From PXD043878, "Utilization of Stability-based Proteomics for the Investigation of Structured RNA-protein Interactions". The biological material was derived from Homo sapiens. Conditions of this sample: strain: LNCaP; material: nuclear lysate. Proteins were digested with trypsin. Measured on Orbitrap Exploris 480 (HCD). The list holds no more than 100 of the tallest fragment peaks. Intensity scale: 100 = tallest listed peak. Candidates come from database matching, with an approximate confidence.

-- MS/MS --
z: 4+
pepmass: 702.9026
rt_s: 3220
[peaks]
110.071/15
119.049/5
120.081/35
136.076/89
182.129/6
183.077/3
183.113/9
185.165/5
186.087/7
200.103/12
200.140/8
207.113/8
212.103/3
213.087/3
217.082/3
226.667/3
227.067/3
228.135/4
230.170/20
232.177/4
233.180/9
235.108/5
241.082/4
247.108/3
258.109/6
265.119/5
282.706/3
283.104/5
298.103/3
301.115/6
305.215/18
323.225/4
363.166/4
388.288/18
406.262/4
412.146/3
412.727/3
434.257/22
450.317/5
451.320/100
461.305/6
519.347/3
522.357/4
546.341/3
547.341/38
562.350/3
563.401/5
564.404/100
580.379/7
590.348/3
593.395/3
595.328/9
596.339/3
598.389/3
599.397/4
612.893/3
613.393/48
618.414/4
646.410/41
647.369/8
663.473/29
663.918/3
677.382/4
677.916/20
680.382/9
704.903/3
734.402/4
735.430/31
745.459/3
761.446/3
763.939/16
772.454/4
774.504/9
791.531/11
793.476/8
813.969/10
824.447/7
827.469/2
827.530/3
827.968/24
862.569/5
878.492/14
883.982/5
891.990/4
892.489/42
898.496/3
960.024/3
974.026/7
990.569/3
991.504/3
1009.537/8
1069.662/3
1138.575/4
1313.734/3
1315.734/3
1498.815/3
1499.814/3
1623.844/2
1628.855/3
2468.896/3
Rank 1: [+304.2071]-ELVFK[+304.2071]EDGQEYAQVIK[+304.2071]
Match confidence: very high, 99%
Next best: n/a
Mods: a TMTpro tag on the N-terminus, a TMTpro tag on K5 and a TMTpro tag on K16; Molecular formula: C110[13C]21H209N23[15N]6O37; Calculated monoisotopic mass: 2807.5891 Da; Precursor error: -2.8 ppm; Share of listed intensity explained: 73%; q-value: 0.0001; Observed mass: 2807.581 Da
Fragment matches:
- 451.320: y1+
- 564.404: y2+
- 282.706: y2++
- 663.473: y3+
- 791.531: y4+
- 862.569: y5+
- 434.257: b1+
- 547.341: b2+
- 646.410: b3+
- 793.476: b4+
- 613.393: b5++
- 677.916: b6++
- 735.430: b7++
- 763.939: b8++
- 827.968: b9++
- 892.489: b10++
- 974.026: b11++
- 1009.537: b12++
- 774.504: y4-NH3+
- 883.982: b10-NH3++
- 406.262: a1+
- 519.347: a2+
- 618.414: a3+
- 186.087: int GQ
- 200.103: int AQ
- 200.140: int QV-CO
- 207.113: int YA-CO
- 228.135: int QV
- 235.108: int YA
- 258.109: int QE
- 301.115: int DGQ
- 363.166: int YAQ
- 562.350: int K[+304.2071]E
- 580.379: int FK[+304.2071]
- 677.382: int K[+304.2071]ED
- 734.402: int K[+304.2071]EDG
- 824.447: int FK[+304.2071]ED
- 120.081: imm F
- 136.076: imm Y
- 305.215: tag ion